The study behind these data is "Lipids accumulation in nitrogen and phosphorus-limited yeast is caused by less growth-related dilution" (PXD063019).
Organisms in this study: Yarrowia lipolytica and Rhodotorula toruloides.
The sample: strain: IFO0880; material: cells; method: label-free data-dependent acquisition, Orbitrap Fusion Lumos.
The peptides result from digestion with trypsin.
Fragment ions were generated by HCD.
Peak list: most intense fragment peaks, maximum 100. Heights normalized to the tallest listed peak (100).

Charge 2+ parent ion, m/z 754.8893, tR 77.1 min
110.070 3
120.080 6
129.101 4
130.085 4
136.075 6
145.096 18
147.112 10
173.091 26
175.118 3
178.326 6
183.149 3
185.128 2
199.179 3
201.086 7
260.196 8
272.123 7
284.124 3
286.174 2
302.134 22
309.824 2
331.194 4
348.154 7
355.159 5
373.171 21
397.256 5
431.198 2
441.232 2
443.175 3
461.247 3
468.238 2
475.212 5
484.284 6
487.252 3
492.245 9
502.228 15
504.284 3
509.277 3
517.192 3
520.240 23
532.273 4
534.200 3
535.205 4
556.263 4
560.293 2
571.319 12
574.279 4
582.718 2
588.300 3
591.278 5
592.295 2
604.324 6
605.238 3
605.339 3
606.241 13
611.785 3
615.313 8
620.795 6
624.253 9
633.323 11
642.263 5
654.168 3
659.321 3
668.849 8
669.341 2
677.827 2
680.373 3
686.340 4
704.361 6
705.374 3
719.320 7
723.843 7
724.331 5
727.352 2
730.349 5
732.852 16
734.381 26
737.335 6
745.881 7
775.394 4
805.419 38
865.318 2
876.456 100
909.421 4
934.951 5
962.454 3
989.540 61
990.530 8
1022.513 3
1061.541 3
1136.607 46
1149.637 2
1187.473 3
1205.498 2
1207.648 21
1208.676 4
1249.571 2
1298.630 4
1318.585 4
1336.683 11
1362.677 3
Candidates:
1. TAEAFIAAYSSHLK | 0.99
Modified residues: none; Formula: C69H105N17O21; Theoretical neutral mass: 1507.7671 Da; Explained intensity: 71%; Neutral mass: 1507.764 Da
Annotated peaks:
876.456,y8
989.540,y9
1136.607,y10
805.419,y7
173.091,b2
734.381,y6
520.240,b5
302.134,b3
373.171,b4
1207.648,y11
145.096,a2
502.228,b5-H2O
571.319,y5
633.323,b6
1336.683,y12
147.112,y1
492.245,a5
668.849,y12 2+
260.196,y2
615.313,b6-H2O
201.086,int. AE
272.123,int. AEA
745.881,parent-H2O 2+
348.154,int. EAF
120.080,immonium F
604.324,y11 2+
704.361,b7
136.075,immonium Y
484.284,y4
355.159,b4-H2O
397.256,y3
775.394,b8
130.085,y1-NH3
129.101,y1-H2O
110.070,immonium H
284.124,b3-H2O
1362.677,b13
1249.571,b12
185.128,int. IA
560.293,y10-NH3 2+